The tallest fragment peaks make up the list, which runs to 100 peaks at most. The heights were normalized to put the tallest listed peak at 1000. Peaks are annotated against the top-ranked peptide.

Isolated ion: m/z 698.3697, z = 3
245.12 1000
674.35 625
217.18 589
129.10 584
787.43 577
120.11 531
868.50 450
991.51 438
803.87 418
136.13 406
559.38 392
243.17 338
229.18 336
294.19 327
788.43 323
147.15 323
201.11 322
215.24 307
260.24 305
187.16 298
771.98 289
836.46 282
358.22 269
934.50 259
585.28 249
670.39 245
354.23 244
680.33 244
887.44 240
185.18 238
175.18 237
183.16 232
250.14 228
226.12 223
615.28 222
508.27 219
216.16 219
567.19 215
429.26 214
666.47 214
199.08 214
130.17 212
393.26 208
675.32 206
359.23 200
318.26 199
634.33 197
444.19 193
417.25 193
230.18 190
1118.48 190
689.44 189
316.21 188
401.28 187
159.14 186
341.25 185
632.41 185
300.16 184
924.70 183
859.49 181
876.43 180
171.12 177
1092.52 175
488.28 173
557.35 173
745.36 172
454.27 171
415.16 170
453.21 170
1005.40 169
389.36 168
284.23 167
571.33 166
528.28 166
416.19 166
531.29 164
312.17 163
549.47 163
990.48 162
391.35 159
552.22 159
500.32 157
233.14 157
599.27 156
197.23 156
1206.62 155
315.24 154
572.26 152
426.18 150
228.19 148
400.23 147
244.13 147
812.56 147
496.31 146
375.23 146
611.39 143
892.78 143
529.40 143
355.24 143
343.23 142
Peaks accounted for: y1+ 147.15 | y2+ 260.24 | y4+ 488.28 | y5+ 559.38 | y6+ 674.35 | y7+ 787.43 | y8+ 934.50 | y9+ 991.51 | y9++ 496.31 | y11+ 1206.62 | y18++ 990.48 | b2+ 229.18 | b3+ 343.23 | b8+ 887.44 | b15++ 803.87 | y1-H2O+ 129.10 | y2-NH3+ 243.17 | y3-H2O+ 341.25 | b4-NH3+ 454.27 | a2+ 201.11 | a3+ 315.24 | immonium F 120.11 | immonium Y 136.13 | y6+ M+1 675.32
Top candidate: IDNKPGYVNTGFIDAEVLK
Probability correct: 0.99
Elemental formula: C95H149N23O30 | Theoretical neutral mass: 2092.0841 Da | Precursor error: +1.5 ppm | Matched intensity: 32% | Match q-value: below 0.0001 | Measured neutral mass: 2092.087 Da | Residues whose order the peaks leave open: K4-V8, N9-T10, E16-V17

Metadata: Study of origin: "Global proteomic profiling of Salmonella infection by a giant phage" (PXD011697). Sample organism: Salmonella phage SPN3US. Recorded for this sample: material: cells; medium: M9CA medium with glucose. The proteins had been digested by trypsin. MS used: Orbitrap Fusion Lumos. MS2 resolution: low (0.5 m/z tolerance).